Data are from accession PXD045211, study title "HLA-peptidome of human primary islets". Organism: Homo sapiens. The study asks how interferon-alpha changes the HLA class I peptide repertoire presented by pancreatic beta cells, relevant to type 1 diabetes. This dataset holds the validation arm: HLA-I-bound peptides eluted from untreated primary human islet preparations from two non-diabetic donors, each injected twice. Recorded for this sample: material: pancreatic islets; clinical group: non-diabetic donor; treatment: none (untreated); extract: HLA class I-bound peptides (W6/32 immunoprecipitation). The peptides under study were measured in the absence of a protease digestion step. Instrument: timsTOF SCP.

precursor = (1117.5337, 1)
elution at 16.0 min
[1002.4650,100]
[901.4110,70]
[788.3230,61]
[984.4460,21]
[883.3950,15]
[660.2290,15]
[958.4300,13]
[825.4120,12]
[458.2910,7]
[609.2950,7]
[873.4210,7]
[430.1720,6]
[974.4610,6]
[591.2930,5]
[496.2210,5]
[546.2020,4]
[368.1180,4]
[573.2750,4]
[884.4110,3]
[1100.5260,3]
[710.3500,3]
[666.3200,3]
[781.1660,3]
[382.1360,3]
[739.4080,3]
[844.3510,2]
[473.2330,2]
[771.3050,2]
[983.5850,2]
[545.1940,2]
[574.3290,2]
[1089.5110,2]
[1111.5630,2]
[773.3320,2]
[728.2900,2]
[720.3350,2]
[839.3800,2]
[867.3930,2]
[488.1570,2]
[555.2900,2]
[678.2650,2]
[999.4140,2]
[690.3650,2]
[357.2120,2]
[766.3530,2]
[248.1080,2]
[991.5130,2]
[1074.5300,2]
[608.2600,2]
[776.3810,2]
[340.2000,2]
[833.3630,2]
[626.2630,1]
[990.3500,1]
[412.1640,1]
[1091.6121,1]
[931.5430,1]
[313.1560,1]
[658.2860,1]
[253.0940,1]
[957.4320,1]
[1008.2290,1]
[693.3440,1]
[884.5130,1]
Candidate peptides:
  YEHDDKLTP - 0.99
PTMs: none
Elemental formula: C49H72N12O18
Monoisotopic mass: 1116.5088 Da
Error: +15.8 ppm
Intensity explained: 76%
Cleavages seen: 7 of 8
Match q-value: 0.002
Protein: Radixin (RDX, P35241)
Species: Homo sapiens
Neutral mass: 1116.526 Da
Residues whose order the peaks leave open: Y1-E2
Fragment annotation:
m/z 253.09: int(HD)
m/z 357.21: int(DKL)
m/z 368.12: int(HDD)
m/z 382.14: int(EHD)
m/z 430.17: b3
m/z 458.29: y4
m/z 496.22: int(HDDK)
m/z 545.19: b4
m/z 660.23: b5
m/z 771.31: b6-NH3
m/z 788.32: b6
m/z 825.41: y7
m/z 873.42: a7
m/z 883.40: b7-H2O
m/z 884.41: b7-H2O 13C
m/z 901.41: b7
m/z 974.46: a8
m/z 984.45: b8-H2O
m/z 1002.47: b8